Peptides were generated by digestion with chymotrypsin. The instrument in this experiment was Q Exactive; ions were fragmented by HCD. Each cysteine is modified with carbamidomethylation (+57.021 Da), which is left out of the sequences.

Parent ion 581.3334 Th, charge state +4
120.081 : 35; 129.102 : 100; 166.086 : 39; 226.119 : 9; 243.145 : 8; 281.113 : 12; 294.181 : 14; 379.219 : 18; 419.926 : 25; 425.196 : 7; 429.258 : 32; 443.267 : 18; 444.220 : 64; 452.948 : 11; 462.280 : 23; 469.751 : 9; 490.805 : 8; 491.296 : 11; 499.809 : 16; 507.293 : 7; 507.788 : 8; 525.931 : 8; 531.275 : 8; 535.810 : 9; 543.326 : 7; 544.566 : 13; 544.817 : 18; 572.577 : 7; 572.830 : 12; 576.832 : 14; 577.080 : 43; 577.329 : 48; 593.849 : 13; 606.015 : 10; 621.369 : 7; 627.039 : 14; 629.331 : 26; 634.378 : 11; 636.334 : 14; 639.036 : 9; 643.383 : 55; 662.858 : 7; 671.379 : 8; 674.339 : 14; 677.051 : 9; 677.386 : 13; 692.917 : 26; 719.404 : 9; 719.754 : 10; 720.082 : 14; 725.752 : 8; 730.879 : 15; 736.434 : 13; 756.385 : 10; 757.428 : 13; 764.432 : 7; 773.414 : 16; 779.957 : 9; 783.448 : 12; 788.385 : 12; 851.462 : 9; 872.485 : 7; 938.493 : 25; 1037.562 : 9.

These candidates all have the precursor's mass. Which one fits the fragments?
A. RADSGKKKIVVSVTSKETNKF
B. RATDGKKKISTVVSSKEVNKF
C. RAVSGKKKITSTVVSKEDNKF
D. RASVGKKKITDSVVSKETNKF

Select B (RATDGKKKISTVVSSKEVNKF).

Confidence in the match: 99%
Ion assignments:
  166.086 y1+
  294.181 y2+
  507.293 y4+
  636.334 y5+
  764.432 y6+
  851.462 y7+
  938.493 y8+
  469.751 y8++
  1037.562 y9+
  662.858 y12++
  719.404 y13++
  783.448 y14++
  627.039 y17+++
  444.220 b4+
  629.331 b6+
  757.428 b7+
  379.219 b7++
  443.267 b8++
  499.809 b9++
  543.326 b10++
  593.849 b11++
  643.383 b12++
  429.258 b12+++
  692.917 b13++
  462.280 b13+++
  736.434 b14++
  491.296 b14+++
  606.015 b17+++
  639.036 b18+++
  677.051 b19+++
  719.754 b20+++
  490.805 b9-H2O++
  634.378 b12-H2O++
  576.832 p-H2O++++
  577.080 p-NH3++++
  243.145 int(NK)
  120.081 immonium F
  577.329 p-NH3++++ isotope
  677.386 b19+++ isotope
  720.082 b20+++ isotope